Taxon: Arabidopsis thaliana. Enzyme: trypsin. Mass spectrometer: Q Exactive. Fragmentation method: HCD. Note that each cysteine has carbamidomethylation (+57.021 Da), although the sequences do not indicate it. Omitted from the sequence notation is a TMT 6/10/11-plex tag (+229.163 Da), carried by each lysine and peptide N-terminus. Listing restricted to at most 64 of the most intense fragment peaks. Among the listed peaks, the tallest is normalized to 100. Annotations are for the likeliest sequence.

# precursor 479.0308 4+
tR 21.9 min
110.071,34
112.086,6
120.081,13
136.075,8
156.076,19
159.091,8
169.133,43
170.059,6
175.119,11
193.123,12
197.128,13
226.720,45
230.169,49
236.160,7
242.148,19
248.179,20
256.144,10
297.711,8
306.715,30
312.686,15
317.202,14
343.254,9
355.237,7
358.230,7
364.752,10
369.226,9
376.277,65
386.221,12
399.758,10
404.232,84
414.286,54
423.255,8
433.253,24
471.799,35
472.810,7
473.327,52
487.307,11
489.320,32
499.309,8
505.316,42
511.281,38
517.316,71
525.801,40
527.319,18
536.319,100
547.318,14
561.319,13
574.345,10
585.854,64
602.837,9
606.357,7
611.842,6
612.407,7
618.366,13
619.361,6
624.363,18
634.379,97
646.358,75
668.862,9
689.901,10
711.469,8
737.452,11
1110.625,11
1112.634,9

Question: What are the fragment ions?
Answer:
m/z 112.086: immonium R-NH3
m/z 169.133: PV-CO internal
m/z 197.128: PV internal
m/z 230.169: tag ion
m/z 317.202: b1
m/z 364.752: y4^2+
m/z 376.277: y1
m/z 386.221: b2-H2O
m/z 404.232: b2
m/z 414.286: y5^2+
m/z 423.255: y9^3+
m/z 471.799: y6^2+
m/z 473.327: y2
m/z 489.320: a3
m/z 499.309: b3-H2O
m/z 517.316: b3
m/z 527.319: y7-H2O^2+
m/z 536.319: y7^2+
m/z 585.854: y8^2+
m/z 612.407: y3-NH3
m/z 618.366: a4
m/z 619.361: a4 iso1
m/z 634.379: y9^2+
m/z 646.358: b4
m/z 689.901: y10-H2O^2+
m/z 711.469: y4-NH3

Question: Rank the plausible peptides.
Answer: SSIEPVEDVVRPK
Estimated probability: 0.99
Lower-ranked matches: -